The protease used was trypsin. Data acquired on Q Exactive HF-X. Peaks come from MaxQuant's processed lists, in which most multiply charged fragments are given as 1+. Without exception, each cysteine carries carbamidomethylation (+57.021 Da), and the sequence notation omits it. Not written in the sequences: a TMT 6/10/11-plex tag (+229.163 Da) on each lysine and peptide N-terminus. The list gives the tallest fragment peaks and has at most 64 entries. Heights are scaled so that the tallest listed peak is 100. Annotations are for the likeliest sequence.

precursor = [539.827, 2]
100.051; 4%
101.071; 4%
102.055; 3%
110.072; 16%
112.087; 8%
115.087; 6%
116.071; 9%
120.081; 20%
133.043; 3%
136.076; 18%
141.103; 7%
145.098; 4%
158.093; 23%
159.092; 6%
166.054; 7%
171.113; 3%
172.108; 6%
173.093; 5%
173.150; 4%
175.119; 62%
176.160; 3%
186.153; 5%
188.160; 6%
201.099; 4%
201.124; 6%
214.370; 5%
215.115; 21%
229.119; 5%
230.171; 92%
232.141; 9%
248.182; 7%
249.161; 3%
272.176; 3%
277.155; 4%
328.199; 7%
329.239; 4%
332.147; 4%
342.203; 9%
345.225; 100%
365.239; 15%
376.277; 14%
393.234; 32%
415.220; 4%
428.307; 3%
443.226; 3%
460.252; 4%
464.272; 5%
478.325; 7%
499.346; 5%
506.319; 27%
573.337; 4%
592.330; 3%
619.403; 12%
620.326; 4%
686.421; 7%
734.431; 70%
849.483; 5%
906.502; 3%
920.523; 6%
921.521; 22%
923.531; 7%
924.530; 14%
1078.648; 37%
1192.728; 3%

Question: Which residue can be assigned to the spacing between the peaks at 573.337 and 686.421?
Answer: Taking the difference yields 113.084, in agreement with leucine or isoleucine (L/I), residue mass 113.084.

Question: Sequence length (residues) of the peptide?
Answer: Peptide length = 7 residues.

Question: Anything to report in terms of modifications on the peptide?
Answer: Nope.

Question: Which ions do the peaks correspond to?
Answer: 175.119 y1 +R; 232.141 y2 +G; 345.225 y3 +L; 460.252 y4 +D; 573.337 y5 +I; 686.421 y6 +L; 393.234 b1 +Y; 506.319 b2 +L; 619.403 b3 +I; 734.431 b4 +D; 158.093 y1-NH3; 215.115 y2-NH3; 328.199 y3-NH3; 443.226 y4-NH3; 365.239 a1; 478.325 a2; 1078.648 parent; 171.113 internal-LG; 201.124 internal-ID-CO; 229.119 internal-ID; 342.203 internal-LID; 112.087 Imm-R-NH3; 136.076 Imm-Y; 230.171 intact tag

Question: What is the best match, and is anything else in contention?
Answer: YLIDLGR
Probability: 0.99

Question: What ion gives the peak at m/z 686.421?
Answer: m/z 686.421, ion y6, the last 6 residues (LIDLGR), charge 1+.

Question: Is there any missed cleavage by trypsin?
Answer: No missed cleavages.

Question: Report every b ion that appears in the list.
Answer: b1, b2, b3 and b4.